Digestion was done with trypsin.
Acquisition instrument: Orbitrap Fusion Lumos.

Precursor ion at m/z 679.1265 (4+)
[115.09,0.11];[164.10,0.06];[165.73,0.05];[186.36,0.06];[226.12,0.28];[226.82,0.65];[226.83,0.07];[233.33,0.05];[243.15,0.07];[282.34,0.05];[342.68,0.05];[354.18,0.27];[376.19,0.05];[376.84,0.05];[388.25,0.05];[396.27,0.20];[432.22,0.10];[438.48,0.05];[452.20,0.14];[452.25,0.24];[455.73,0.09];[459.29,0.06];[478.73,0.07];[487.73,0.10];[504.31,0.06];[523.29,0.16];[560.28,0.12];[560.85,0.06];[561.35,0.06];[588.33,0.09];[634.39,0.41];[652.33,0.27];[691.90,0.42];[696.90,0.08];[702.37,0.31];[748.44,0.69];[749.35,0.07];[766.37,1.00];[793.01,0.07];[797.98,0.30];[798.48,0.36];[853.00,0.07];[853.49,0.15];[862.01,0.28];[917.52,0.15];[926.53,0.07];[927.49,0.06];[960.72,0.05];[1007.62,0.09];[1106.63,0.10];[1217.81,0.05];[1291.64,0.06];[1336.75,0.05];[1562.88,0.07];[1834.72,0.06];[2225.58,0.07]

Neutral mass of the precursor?
M = (m/z − 1.00728) × 4 = 2712.477 Da.

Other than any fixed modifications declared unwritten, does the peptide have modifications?
Yes, a TMTpro tag on the N-terminus, oxidation on M1 and a TMTpro tag on K17.

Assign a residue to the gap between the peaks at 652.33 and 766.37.
Gap: 114.04 | Match: asparagine (N) | Residue mass: 114.04

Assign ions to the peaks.
396.27 -> y4++; 1007.62 -> y6; 504.31 -> y6++; 560.85 -> y7++; 634.39 -> y8++; 691.90 -> y9++; 748.44 -> y10++; 797.98 -> y11++; 862.01 -> y12++; 452.25 -> b1; 523.29 -> b2; 652.33 -> b3; 766.37 -> b4; 853.00 -> y12-H2O++; 853.49 -> y12-NH3++; 917.52 -> y13-NH3++; 459.29 -> b2-CH4SO; 588.33 -> b3-CH4SO; 702.37 -> b4-CH4SO; 749.35 -> b4-NH3; 226.12 -> int(PQ); 354.18 -> int(PQQ); 376.19 -> int(LDF); 561.35 -> y7++ isotope; 798.48 -> y11++ isotope

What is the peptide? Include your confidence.
(+304.21)-M(+15.99)AENPQQVLDFLTDLAK(+304.21)R (confidence 99%)

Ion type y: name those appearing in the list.
y4, y6, y7, y8, y9, y10, y11 and y12.